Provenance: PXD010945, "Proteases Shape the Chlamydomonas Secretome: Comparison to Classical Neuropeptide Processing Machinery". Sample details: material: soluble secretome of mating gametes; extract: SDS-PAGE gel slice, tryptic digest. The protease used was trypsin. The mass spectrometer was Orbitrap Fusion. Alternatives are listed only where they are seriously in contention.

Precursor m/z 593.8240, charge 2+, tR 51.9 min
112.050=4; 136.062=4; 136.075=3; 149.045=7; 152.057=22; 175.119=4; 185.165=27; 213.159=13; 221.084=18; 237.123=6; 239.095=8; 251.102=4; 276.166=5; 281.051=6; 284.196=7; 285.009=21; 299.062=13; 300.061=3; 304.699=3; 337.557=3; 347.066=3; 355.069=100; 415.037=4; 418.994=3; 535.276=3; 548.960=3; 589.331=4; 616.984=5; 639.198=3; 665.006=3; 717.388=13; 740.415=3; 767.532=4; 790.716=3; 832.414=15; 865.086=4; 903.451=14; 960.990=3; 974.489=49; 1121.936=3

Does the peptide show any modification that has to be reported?
No modifications to list.

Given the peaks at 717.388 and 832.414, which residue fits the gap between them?
The spacing of 115.026 matches aspartate (D), whose residue mass is 115.027.

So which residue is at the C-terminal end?
Arginine [R].

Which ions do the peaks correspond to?
175.12 = y1, 276.17 = y2, 589.33 = y5, 717.39 = y7, 832.41 = y8, 903.45 = y9, 974.49 = y10, 213.16 = b2, 284.20 = b3, 185.17 = a2

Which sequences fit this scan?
{"LVAADGAALETR": "99%"}

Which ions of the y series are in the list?
y1, y2, y5, y7, y8, y9 and y10.

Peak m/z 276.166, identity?
Peak m/z 276.166 -> y2: the last 2 residues (TR), charge 1+.

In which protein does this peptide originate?
Uncharacterized protein (CHLRE_09g401700v5, A0A2K3DCS0), residues 534 to 545.